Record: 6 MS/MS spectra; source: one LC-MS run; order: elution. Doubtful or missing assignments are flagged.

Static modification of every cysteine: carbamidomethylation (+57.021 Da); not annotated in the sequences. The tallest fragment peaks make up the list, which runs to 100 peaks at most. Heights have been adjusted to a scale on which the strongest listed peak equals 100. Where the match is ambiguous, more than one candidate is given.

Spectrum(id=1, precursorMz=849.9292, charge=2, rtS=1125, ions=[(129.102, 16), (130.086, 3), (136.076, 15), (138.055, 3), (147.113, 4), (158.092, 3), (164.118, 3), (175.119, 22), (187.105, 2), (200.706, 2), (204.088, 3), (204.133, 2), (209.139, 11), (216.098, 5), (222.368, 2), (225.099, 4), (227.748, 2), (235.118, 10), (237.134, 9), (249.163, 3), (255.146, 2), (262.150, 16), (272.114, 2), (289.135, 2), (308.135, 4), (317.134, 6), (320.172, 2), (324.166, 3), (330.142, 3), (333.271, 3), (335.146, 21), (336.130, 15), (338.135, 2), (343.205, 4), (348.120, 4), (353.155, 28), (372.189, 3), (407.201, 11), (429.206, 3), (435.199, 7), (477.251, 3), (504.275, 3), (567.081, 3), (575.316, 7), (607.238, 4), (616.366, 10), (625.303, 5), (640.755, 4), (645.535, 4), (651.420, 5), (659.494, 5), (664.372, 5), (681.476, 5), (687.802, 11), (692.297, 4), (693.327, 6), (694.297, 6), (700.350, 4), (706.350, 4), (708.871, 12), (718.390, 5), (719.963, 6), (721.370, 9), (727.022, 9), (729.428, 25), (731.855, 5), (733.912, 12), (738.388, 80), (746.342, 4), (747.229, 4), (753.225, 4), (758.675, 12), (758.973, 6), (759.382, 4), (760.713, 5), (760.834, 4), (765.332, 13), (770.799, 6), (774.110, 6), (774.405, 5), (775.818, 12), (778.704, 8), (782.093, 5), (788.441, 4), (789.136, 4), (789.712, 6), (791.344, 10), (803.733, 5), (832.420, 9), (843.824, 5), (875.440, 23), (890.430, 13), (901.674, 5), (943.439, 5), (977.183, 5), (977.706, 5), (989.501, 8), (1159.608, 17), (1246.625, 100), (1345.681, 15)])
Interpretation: QSHVSGGGIHPHLESR as its M+1 isotope (high)
PTMs: none; Elemental formula: C71H112N26O23; Bond coverage: 9 of 15; From protein: GMP synthase (glutamine-hydrolyzing) (G4M0Y0); Protein positions: 348-363; Measured neutral mass: 1697.844 Da (M+1 peak)
Assigned peaks: [(175.12, "y1"), (262.15, "y2"), (504.28, "y4"), (738.39, "y6"), (875.44, "y7"), (1159.61, "y11"), (1246.63, "y12"), (1345.68, "y13"), (216.10, "b2"), (353.16, "b3"), (158.09, "y1-NH3"), (721.37, "y6-NH3"), (335.15, "b3-H2O"), (336.13, "b3-NH3"), (435.20, "b4-NH3"), (692.30, "b8-H2O"), (943.44, "b10-NH3"), (187.11, "VS internal"), (209.14, "HV-CO internal"), (225.10, "SH internal"), (235.12, "HP internal"), (237.13, "HV internal"), (324.17, "SHV internal")]

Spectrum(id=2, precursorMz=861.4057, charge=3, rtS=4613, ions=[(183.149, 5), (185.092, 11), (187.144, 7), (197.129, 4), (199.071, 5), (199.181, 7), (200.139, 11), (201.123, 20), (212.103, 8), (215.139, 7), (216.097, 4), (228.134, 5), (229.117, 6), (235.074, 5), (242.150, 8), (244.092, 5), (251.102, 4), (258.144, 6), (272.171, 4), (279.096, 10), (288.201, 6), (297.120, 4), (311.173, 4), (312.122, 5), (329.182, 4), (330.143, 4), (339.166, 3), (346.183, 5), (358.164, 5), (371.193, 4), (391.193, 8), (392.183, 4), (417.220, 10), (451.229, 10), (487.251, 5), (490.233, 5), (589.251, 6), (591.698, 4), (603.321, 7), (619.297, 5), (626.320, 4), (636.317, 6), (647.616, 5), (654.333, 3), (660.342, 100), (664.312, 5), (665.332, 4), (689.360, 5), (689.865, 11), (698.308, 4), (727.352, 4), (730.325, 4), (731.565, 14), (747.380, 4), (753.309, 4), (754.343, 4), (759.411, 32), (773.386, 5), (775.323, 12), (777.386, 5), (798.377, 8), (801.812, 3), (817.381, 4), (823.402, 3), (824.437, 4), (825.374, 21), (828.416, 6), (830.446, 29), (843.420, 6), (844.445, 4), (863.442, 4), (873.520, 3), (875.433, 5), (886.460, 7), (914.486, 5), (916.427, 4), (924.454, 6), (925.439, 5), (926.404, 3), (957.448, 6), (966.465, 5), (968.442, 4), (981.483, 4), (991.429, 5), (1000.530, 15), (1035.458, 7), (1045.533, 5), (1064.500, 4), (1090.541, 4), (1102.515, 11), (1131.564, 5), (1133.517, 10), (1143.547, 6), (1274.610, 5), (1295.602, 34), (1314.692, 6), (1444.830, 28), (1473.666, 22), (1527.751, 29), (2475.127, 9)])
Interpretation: AKEQLEEESVTSGESM[+15.9949]AVGSVAGGGR as its M+1 isotope (fairly high)
PTMs: oxidation on M16; Elemental formula: C103H173N31O44S; Bond coverage: 11 of 25; From protein: histidine--tRNA ligase (A0A3Q0KDC5); Protein positions: 362-387; Measured neutral mass: 2581.195 Da (M+1 peak)
Assigned peaks: [(346.18, "y4"), (417.22, "y5"), (603.32, "y7"), (660.34, "y8"), (759.41, "y9"), (830.45, "y10"), (200.14, "b2"), (329.18, "b3"), (828.42, "b7"), (957.45, "b8"), (1143.55, "b10"), (311.17, "b3-H2O"), (228.13, "AVG internal"), (258.14, "SVA internal"), (371.19, "EQL internal")]

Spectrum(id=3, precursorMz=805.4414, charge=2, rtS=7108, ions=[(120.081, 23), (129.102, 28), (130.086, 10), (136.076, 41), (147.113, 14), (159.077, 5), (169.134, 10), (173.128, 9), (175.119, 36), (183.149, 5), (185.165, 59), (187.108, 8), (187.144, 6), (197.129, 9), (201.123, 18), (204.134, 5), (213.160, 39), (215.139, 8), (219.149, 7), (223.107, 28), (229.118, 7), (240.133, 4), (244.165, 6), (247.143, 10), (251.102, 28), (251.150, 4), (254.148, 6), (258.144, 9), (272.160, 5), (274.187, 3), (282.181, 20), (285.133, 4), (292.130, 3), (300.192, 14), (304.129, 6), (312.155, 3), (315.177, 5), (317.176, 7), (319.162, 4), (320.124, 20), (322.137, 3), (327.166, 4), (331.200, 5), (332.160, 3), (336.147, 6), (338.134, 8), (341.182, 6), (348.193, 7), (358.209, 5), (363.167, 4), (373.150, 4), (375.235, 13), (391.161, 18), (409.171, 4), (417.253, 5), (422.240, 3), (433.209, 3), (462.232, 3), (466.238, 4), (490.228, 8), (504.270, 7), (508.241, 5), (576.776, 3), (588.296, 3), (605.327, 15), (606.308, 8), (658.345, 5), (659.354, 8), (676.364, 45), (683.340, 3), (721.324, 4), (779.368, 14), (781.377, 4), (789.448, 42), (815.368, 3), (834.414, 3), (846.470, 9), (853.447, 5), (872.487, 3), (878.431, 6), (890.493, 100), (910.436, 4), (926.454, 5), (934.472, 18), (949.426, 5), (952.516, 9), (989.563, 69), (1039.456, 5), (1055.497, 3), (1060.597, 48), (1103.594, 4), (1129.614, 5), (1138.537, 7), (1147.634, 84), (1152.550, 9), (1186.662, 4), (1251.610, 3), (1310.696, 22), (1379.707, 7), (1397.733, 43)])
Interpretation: LVSYSAVTLATETVR (high)
PTMs: none; Elemental formula: C71H120N18O24; Bond coverage: 12 of 14; From protein: T-complex protein 1 subunit delta (G4VHD9); Protein positions: 510-524; Measured neutral mass: 1608.868 Da
Assigned peaks: [(175.12, "y1"), (274.19, "y2"), (375.24, "y3"), (605.33, "y5"), (676.36, "y6"), (789.45, "y7"), (890.49, "y8"), (989.56, "y9"), (1060.60, "y10"), (1147.63, "y11"), (1310.70, "y12"), (1397.73, "y13"), (213.16, "b2"), (300.19, "b3"), (358.21, "y3-NH3"), (588.30, "y5-NH3"), (658.35, "y6-H2O"), (872.49, "y8-H2O"), (1129.61, "y11-H2O"), (1379.71, "y13-H2O"), (282.18, "b3-H2O"), (185.17, "a2"), (159.08, "SA internal"), (173.13, "VT-CO internal"), (187.11, "VS internal"), (187.14, "TL-CO internal"), (197.13, "TL-H2O internal"), (201.12, "VT internal"), (215.14, "TL internal"), (223.11, "SY-CO internal"), (240.13, "SAV-H2O internal"), (251.10, "SY internal"), (254.15, "AVT-H2O internal"), (258.14, "SAV internal"), (272.16, "AVT internal"), (304.13, "YSA-H2O internal"), (320.12, "SYS-H2O internal"), (322.14, "YSA internal"), (338.13, "SYS internal"), (409.17, "SYSA internal"), (136.08, "imm Y")]

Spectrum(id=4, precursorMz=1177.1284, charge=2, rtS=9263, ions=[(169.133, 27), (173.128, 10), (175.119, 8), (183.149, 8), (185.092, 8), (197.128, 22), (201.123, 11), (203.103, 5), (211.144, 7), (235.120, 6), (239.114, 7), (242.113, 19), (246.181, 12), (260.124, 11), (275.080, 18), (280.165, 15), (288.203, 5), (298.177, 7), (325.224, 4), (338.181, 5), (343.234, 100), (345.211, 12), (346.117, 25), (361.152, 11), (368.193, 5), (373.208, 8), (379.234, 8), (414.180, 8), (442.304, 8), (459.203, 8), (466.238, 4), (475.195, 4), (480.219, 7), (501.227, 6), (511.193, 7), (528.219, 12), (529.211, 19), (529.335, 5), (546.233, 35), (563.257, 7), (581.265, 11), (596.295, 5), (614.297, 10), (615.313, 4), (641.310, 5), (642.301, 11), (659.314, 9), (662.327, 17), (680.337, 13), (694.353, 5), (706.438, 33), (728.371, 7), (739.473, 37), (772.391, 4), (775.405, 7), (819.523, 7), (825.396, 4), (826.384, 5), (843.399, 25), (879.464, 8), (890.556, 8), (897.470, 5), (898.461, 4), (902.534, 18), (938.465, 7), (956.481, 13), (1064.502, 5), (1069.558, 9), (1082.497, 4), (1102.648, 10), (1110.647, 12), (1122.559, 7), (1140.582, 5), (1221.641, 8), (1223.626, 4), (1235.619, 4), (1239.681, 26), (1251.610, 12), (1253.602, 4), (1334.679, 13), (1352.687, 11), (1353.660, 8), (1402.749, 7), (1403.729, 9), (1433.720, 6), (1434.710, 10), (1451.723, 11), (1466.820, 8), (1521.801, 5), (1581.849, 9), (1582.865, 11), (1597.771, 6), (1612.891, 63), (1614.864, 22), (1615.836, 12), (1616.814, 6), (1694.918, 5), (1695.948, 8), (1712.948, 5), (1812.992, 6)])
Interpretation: SLCNALLN[+0.9840]NLHTVYPLSVPVK (medium) or SLCNALLNN[+0.9840]LHTVYPLSVPVK (very low)
Measured neutral mass: 2352.242 Da
Assigned peaks under the best match: [(246.18, "y2"), (343.23, "y3"), (442.30, "y4"), (529.34, "y5"), (739.47, "y7"), (902.53, "y8"), (1102.65, "y10"), (1466.82, "y13"), (1581.85, "y14"), (1694.92, "y15"), (201.12, "b2"), (361.15, "b3"), (475.20, "b4"), (546.23, "b5"), (659.31, "b6"), (772.39, "b7"), (1251.61, "b11"), (1451.72, "b13"), (956.48, "b17 2+"), (325.22, "y3-H2O"), (528.22, "b5-H2O"), (529.21, "b5-NH3"), (641.31, "b6-H2O"), (642.30, "b6-NH3"), (1433.72, "b13-H2O"), (1434.71, "b13-NH3"), (1597.77, "b14-NH3"), (173.13, "a2"), (280.17, "PLS-H2O internal"), (298.18, "PLS internal"), (338.18, "HTV internal"), (346.12, "CNA internal"), (459.20, "LCNA internal"), (466.24, "NLHT internal"), (480.22, "N[+0.9840]NLH internal"), (1582.87, "y14 M+1")]

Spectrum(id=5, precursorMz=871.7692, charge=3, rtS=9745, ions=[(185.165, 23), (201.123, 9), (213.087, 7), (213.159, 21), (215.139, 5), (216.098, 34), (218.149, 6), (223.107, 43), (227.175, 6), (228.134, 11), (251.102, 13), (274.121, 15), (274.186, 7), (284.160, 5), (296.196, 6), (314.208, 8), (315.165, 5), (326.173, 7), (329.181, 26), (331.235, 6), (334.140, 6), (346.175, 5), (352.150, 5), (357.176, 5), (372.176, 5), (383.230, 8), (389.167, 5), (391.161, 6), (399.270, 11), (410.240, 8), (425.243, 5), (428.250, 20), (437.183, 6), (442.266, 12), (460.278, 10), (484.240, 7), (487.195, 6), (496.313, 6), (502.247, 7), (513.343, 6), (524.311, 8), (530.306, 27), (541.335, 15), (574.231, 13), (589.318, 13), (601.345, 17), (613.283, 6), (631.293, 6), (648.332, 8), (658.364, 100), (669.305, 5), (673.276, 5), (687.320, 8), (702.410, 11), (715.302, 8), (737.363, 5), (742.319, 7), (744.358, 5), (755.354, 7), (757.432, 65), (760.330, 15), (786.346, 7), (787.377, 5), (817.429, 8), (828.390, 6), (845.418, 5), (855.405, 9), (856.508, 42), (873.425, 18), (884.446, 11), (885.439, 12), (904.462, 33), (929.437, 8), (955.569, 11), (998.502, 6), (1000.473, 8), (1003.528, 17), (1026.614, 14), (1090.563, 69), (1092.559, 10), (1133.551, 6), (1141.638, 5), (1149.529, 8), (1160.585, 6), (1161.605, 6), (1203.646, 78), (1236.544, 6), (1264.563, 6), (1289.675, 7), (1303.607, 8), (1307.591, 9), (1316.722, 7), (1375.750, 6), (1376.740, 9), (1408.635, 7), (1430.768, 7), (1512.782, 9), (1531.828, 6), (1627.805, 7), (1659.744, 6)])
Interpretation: SYTSGYTIIDHSFDAVVVGAGGAGLR (high)
PTMs: none; Elemental formula: C116H177N31O38; Bond coverage: 14 of 25; From protein: Succinate dehydrogenase [ubiquinone] flavoprotein subunit, mitochondrial (G4LY63); Protein positions: 33-58; Measured neutral mass: 2612.286 Da
Assigned peaks: [(530.31, "y6"), (601.35, "y7"), (658.36, "y8"), (757.43, "y9"), (856.51, "y10"), (955.57, "y11"), (1026.61, "y12"), (1141.64, "y13"), (1375.75, "y15"), (1512.78, "y16"), (1627.81, "y17"), (251.10, "b2"), (352.15, "b3"), (760.33, "b7"), (334.14, "b3-H2O"), (742.32, "b7-H2O"), (855.41, "b8-H2O"), (1307.59, "b12-H2O"), (223.11, "a2"), (228.13, "VGA internal"), (487.20, "DHSF internal")]

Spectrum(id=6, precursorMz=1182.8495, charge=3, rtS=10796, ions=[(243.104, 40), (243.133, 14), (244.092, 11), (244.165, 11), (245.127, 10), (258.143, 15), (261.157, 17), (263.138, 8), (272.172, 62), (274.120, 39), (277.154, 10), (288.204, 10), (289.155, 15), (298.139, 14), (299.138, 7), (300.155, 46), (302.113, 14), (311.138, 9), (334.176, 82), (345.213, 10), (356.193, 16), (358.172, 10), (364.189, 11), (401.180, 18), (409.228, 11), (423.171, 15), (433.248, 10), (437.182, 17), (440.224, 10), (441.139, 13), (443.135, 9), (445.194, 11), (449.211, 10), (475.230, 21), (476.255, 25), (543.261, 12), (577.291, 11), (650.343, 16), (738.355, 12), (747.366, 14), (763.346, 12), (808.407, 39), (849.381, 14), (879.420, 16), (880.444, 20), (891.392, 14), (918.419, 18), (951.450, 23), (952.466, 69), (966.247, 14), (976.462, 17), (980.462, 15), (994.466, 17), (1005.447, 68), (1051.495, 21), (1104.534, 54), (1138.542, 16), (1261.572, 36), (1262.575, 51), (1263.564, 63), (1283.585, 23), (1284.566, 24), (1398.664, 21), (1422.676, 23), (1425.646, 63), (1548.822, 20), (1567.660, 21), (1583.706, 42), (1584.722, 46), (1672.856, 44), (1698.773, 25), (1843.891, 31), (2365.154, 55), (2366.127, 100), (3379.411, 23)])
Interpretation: GIYVWDVEGNCYMDFLSAYSAVNQGHCHPR as its M+1 isotope (low) or GIYVWDVEGN[+0.9840]CYMDFLSAYSAVNQGHCHPR (very low)
Measured neutral mass: 3545.527 Da (M+1 peak)
Assigned peaks under the best match: [(272.17, "y2"), (409.23, "y3"), (763.35, "y6"), (891.39, "y7"), (1005.45, "y8"), (1262.58, "y11"), (1425.65, "y12"), (1583.71, "y14"), (1843.89, "y16"), (334.18, "b3"), (433.25, "b4"), (258.14, "SAV internal"), (401.18, "VWD internal"), (1584.72, "y14 M+1")]

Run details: organism=Schistosoma mansoni. Sample details: material: male posterior third (back end); time: adult, 45 days after mouse infection; sex: male. Proteolysis: trypsin.